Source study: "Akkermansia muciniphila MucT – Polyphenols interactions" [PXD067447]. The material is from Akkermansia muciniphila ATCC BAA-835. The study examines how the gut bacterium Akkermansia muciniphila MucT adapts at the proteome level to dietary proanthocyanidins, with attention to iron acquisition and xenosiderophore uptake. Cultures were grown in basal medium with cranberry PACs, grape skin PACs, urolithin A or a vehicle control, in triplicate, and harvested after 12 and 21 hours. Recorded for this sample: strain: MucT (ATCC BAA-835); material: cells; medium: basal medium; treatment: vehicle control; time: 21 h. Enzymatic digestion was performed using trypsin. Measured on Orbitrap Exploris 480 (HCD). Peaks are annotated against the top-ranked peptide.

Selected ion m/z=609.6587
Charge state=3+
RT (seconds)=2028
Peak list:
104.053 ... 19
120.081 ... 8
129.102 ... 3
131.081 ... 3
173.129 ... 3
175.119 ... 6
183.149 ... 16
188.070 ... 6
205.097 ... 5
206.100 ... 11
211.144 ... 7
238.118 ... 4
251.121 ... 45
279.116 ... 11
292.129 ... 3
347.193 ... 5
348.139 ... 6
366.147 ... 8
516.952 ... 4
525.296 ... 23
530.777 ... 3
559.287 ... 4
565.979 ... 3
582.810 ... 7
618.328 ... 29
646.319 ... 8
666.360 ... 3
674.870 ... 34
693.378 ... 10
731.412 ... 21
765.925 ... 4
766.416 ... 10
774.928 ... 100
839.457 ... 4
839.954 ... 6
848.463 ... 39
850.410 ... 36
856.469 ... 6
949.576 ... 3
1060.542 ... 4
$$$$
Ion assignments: 175.119 = y1 +R; 693.378 = y5; 347.193 = y5(2+); 525.296 = y8(2+) +KLD; 582.810 = y9(2+) +D; 618.328 = y10(2+) +A; 674.870 = y11(2+) +L; 731.412 = y12(2+) +L; 774.928 = y13(2+) +S; 516.952 = y13(3+); 848.463 = y14(2+) +F; 565.979 = y14(3+); 279.116 = b2 +MF; 366.147 = b3 +S; 666.360 = y11-17(2+); 765.925 = y13-18(2+); 766.416 = y13-17(2+); 839.457 = y14-18(2+); 839.954 = y14-17(2+); 348.139 = b3-18; 559.287 = b10-17(2+); 251.121 = a2; 104.053 = M immonium; 120.081 = F immonium
Putative peptide: MFSLLADKLDNTFRR
P(correct): 0.99
Formula: C81H131N23O23S
Precursor error: +1.8 ppm
Cleavages seen: 9 of 14
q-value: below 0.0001
Neutral mass: 1825.954 Da
Residues whose order the peaks leave open: K8-D10, N11-R14